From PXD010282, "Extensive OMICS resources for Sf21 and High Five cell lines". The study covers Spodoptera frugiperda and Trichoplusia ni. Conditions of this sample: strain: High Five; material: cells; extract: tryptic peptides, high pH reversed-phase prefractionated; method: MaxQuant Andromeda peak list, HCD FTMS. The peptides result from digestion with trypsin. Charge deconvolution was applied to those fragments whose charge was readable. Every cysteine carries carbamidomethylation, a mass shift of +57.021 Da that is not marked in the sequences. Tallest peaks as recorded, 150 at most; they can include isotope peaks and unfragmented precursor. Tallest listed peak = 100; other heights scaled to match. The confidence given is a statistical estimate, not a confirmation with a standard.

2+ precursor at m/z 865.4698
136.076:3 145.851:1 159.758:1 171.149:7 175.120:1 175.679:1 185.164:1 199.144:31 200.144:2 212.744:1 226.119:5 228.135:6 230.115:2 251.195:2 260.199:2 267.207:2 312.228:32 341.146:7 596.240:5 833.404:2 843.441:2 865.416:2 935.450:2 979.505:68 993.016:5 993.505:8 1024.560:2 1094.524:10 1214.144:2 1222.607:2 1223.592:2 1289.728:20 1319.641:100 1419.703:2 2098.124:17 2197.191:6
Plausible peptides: {"VVLVPQDPAMFSGTLR": 0.90}
Mods: none; Elemental formula: C78H128N20O22S; Theoretical neutral mass: 1728.9233 Da; Source protein: ATP-binding cassette sub-family C member Sur (LOC113504461, A0A7E5WQC4); Residues: 1499-1514; Taxon: Trichoplusia ni; Neutral mass: 1728.925 Da
Annotated peaks:
ion	m/z
a2	171.149
y1	175.120
b2	199.144
int PQ	226.119
b3	312.228
int PQD	341.146
y9	979.505
y10	1094.524
y12	1319.641